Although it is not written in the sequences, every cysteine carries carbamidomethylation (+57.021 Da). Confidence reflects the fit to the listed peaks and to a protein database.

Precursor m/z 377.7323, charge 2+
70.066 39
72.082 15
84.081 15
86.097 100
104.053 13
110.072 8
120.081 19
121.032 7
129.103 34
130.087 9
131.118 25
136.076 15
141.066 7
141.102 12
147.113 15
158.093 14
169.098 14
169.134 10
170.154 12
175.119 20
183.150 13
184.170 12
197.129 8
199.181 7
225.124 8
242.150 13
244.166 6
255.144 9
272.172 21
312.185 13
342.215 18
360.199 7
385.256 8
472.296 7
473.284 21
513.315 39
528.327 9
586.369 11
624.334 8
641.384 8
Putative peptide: APILQGR (prob. 99%)
Modifications: none
Elemental formula: C33H59N11O9
Precursor mass error: +0.4 ppm
Share of listed intensity explained: 40%
Neutral mass: 753.450 Da
Residues whose order the peaks leave open: Q5-G6
Peak identities: {"imm. P": 70.066, "imm. L/I": 86.097, "a2": 141.102, "y1-NH3": 158.093, "b2": 169.098, "y1": 175.119, "y6++": 342.215, "y3": 360.199, "y4": 473.284, "y5": 586.369}

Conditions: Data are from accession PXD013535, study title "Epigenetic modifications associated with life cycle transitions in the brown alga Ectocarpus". Biological source: Ectocarpus siliculosus. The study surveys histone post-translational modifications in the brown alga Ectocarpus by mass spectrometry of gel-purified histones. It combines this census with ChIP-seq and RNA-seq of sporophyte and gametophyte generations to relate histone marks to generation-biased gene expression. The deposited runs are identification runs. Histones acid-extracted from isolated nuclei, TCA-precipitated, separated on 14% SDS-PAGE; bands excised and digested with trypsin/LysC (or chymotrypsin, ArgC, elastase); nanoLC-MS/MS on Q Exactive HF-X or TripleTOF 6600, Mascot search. Conditions of this sample: strain: Ec32; material: histones from isolated nuclei; extract: acid-extracted histones, SDS-PAGE gel band, protease digest. The protein sample was treated with trypsin for digestion. Peptides were fragmented with HCD and the spectra were recorded on Q Exactive HF-X.